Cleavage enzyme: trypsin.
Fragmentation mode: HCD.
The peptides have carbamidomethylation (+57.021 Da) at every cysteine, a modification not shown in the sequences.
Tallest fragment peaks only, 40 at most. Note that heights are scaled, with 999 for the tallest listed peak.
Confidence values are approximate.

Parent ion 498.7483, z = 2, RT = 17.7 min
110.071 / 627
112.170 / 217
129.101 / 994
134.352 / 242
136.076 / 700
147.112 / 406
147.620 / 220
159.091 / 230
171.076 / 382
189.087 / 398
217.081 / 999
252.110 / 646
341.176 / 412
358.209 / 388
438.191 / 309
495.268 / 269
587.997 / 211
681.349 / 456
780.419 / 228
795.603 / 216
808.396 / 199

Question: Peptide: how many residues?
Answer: 8 residues.

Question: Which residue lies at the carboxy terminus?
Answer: Lysine, K.

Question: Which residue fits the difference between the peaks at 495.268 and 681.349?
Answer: A residue mass of 186.079, that of tryptophan (W), matches the observed gap of 186.081.

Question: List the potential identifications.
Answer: TDVWHNPK, probability 99%

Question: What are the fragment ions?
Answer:
110.071 imm. H
129.101 y1-H2O
147.112 y1
159.091 imm. W
189.087 a2
217.081 b2
252.110 int HN
341.176 y5^2
358.209 y3
438.191 int WHN
495.268 y4
681.349 y5
780.419 y6

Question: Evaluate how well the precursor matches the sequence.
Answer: We calculate m/z 498.7485, so the error is -0.4 ppm.

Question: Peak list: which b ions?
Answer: b2.

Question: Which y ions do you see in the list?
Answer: y1, y3, y4, y5 and y6.

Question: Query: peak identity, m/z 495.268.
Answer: What appears at m/z 495.268 is y4, namely the last 4 residues (HNPK), charge 1+.